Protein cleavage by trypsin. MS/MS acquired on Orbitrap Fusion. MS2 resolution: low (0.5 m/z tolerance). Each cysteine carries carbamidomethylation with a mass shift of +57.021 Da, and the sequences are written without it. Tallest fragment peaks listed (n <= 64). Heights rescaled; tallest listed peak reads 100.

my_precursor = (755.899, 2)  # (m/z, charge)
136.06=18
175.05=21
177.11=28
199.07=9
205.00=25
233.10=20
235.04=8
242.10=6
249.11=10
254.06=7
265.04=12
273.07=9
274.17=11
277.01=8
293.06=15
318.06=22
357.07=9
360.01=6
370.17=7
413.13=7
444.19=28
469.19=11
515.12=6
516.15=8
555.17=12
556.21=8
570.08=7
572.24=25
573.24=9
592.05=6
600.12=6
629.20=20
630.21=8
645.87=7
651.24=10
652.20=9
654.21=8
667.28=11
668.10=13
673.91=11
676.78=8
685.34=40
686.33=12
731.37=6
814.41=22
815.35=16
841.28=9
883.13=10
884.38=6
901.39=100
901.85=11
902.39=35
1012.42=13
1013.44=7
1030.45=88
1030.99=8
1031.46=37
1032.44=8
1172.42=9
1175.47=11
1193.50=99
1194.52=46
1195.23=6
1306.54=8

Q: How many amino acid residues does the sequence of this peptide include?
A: Its length is 13 residues.

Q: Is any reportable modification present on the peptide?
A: Modifications to report: none.

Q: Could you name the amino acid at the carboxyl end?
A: R (arginine).

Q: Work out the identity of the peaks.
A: y1 175.05, y2 274.17, y4 444.19, y5 572.24, y6 685.34, y7 814.41, y8 901.39, y9 1030.45, y9(2+) 516.15, y10 1193.50, y11 1306.54, b2 205.00, b3 318.06, y3-NH3 370.17, y5-NH3 555.17, y6-H2O 667.28, y8-NH3 884.38, y9-H2O 1012.42, y10-H2O 1175.47, b5-H2O 592.05, a2 177.11, immonium Y 136.06, y5 13C 573.24, y6 13C 686.33, y10 13C 1194.52

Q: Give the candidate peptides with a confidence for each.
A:
1) GFIYESEIQGLVR [0.99]